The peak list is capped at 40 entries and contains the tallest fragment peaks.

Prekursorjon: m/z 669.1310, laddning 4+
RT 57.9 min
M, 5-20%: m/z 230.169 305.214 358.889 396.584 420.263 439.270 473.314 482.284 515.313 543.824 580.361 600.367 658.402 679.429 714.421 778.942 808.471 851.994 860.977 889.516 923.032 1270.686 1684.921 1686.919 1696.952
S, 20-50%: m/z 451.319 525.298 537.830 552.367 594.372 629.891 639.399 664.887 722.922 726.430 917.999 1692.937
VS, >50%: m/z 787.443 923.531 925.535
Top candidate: [TMTpro]-K[TMTpro]AHEIAGEEFNLSSTK[TMTpro] [0.99]
Chemical formula: C100[13C]21H196N24[15N]6O36 | Calculated monoisotopic mass: 2672.4955 Da | Error: -0.2 ppm | Matched intensity: 52% | Bonds covered: 13 of 15 | Stretches of unproven order: K1-H3
Fragment ions: 305.214 is intact tag; 358.889 is b4+++; 396.584 is b5+++; 420.263 is y5++; 439.270 is b7+++; 451.319 is y1; 473.314 is b3++; 482.284 is b8+++; 525.298 is b9+++; 537.830 is b4++; 552.367 is y2; 594.372 is b5++; 629.891 is b6++; 639.399 is y3; 658.402 is b7++; 722.922 is b8++; 726.430 is y4; 787.443 is b9++; 860.977 is b10++; 917.999 is b11++

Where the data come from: Protease: trypsin. Tandem mass spectra were obtained on Orbitrap Fusion Lumos.